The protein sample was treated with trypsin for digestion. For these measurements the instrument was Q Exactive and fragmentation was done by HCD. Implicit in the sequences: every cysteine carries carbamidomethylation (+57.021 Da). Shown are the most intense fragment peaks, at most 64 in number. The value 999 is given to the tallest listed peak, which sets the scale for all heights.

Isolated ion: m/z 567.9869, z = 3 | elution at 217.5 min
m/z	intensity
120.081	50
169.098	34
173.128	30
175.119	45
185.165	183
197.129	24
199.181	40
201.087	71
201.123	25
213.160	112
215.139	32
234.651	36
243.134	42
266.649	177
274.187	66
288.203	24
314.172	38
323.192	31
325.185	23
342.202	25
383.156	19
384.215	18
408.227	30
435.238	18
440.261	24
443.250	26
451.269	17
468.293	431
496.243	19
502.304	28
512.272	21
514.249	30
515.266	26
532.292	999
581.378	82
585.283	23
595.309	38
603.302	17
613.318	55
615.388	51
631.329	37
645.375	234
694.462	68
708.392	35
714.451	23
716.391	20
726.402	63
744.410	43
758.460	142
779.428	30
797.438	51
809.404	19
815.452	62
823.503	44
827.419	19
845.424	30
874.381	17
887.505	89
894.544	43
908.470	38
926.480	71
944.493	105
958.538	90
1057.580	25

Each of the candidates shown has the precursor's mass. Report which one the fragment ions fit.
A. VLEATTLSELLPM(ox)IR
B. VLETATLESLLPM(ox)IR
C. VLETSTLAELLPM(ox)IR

The answer is C. Matched ions (b and y): 14 for A, 13 for B and 18 for C.

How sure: 99%
Peak labels: 175.119 (y1); 185.165 (a2); 197.129 (internal TL-H2O); 201.087 (internal AE); 213.160 (b2); 215.139 (internal TL); 234.651 (y4-CH4SO++); 243.134 (internal LE); 266.649 (y4++); 288.203 (y2); 314.172 (internal LAE); 323.192 (y5++); 342.202 (b3); 435.238 (y3); 443.250 (b4); 468.293 (y4-CH4SO); 512.272 (b5-H2O); 515.266 (y4-NH3); 532.292 (y4); 581.378 (y5-CH4SO); 613.318 (b6-H2O); 631.329 (b6); 645.375 (y5); 694.462 (y6-CH4SO); 726.402 (b7-H2O); 744.410 (b7); 758.460 (y6); 797.438 (b8-H2O); 815.452 (b8); 823.503 (y7-CH4SO); 887.505 (y7); 894.544 (y8-CH4SO); 926.480 (b9-H2O); 944.493 (b9); 958.538 (y8); 1057.580 (b10)